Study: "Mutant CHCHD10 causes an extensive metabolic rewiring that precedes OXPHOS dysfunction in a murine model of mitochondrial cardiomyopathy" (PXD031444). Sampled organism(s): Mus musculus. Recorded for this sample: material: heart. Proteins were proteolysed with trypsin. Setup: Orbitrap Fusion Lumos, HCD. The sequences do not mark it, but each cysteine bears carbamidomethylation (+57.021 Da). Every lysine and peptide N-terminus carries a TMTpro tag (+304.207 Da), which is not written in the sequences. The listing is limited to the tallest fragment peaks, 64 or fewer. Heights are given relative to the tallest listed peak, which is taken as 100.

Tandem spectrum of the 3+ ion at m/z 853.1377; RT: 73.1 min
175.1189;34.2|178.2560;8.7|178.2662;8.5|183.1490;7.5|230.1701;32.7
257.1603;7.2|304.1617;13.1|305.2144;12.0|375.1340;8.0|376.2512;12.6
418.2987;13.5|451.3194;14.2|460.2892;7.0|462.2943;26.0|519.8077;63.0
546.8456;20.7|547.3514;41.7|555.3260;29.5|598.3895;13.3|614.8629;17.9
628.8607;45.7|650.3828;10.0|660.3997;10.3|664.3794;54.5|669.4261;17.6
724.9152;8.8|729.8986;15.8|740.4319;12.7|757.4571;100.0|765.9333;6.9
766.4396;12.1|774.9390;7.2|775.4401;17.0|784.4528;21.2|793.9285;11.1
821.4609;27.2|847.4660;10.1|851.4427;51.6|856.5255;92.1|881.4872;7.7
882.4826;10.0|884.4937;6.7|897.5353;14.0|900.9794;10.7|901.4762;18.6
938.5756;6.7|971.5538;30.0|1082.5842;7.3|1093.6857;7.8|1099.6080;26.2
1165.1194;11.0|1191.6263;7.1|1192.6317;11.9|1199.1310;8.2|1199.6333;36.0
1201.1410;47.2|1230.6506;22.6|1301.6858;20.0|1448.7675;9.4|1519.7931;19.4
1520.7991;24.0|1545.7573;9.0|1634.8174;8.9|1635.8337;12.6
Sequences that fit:
1. AKDDAFAMQDVPLSSVVR (99%)
PTMs: only the fixed ones; Molecular formula: C100[13C]14H187N25[15N]4O34S; Monoisotopic mass: 2556.3867 Da; Intensity explained: 62%; Organism: Mus musculus; Order not shown by the fragments: K2-D3, L13-S14, S15-V17
Explained peaks:
y1 175.1189
y2-NH3 257.1603
intact tag 305.2144
MQD internal 375.1340
b1 376.2512
y4 460.2892
b3^2+ 462.2943
b4^2+ 519.8077
b5^2+ 555.3260
b6^2+ 628.8607
y6 660.3997
b7^2+ 664.3794
b8^2+ 729.8986
y7-NH3 740.4319
y7 757.4571
b9^2+ 793.9285
precursor-NH3^3+ 847.4660
b10^2+ 851.4427
y8 856.5255
b11^2+ 900.9794
b11^2+ M+1 901.4762
y9 971.5538
y10-NH3 1082.5842
y10 1099.6080
y11 1230.6506
y12 1301.6858
y13 1448.7675
y14 1519.7931
y14 M+1 1520.7991
y15 1634.8174
y15 M+1 1635.8337